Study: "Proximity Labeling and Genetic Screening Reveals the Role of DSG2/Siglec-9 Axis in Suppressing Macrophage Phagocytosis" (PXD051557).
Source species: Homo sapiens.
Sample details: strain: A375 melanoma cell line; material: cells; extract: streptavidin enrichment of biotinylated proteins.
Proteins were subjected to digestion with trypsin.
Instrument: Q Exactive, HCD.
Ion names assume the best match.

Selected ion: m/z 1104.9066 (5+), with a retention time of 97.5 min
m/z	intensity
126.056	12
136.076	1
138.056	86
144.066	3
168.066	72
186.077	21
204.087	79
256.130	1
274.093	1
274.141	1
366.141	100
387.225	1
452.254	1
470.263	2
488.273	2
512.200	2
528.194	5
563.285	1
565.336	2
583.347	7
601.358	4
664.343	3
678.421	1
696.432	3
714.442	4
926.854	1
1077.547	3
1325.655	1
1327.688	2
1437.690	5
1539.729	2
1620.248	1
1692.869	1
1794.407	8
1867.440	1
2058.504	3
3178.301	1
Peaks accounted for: none
Ranking: unassigned